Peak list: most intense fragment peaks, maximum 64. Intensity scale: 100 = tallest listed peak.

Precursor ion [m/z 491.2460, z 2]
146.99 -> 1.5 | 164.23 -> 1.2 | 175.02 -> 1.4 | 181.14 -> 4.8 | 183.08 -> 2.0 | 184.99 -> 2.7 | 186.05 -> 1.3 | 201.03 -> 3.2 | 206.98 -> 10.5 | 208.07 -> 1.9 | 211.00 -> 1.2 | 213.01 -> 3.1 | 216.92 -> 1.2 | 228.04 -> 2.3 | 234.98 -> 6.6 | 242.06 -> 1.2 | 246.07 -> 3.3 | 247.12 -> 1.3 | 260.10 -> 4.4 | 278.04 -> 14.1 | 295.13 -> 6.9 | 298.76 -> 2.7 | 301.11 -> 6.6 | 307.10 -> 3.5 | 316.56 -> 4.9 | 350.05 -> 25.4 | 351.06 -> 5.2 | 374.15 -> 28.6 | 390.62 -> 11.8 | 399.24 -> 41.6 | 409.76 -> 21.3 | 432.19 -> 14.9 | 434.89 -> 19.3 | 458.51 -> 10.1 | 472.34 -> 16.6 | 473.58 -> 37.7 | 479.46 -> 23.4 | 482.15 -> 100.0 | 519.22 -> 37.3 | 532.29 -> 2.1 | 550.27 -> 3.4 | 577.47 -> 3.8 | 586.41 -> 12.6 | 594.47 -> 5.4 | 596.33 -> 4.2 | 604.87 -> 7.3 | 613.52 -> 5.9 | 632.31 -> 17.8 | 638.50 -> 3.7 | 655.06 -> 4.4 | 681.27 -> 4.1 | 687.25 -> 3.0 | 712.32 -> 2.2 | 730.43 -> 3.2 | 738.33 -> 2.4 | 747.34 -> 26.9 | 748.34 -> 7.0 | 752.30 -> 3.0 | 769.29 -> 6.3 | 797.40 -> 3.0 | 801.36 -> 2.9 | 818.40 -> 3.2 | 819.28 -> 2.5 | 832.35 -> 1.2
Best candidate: YADLSHNR[+6.0201] [almost certain]
Modified residues: a heavy SILAC label on R8; Elemental formula: C35[13C]6H62N14O14; Calculated monoisotopic mass: 980.4771 Da; Matched intensity: 55%; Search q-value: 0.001; Source protein: Arginine--tRNA ligase, cytoplasmic (RARS1, P54136); Species: Homo sapiens; Neutral mass: 980.477 Da; Residues the ladder does not order: none
Peak annotations: y(1) (181.14), a(2) (206.98), b(2) (234.98), y(4) 2+ (260.10), y(2)-NH3 (278.04), y(2) (295.13), b(3) (350.05), b(3) 13C (351.06), y(6) 2+ (374.15), y(7) 2+ (409.76), y(3) (432.19), precursor-H2O 2+ (482.15), y(4) (519.22), b(5)-H2O (532.29), b(5) (550.27), y(5) (632.31), b(6) (687.25), y(6) (747.34), y(6) 13C (748.34), y(7) (818.40)

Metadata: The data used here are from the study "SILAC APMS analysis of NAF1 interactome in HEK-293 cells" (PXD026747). organism=Homo sapiens. SILAC (light/medium/heavy) GFP-Trap IP, SDS-PAGE, ten gel slices, in-gel trypsin digestion, nanoLC on LTQ Orbitrap Elite, CID in ion trap. Conditions of this sample: strain: Flp-In T-REx 293; material: cells; time: 3 h induction. Cleaved with trypsin. The instrument used was LTQ Orbitrap Elite. Fragment m/z values are accurate only to about 0.5.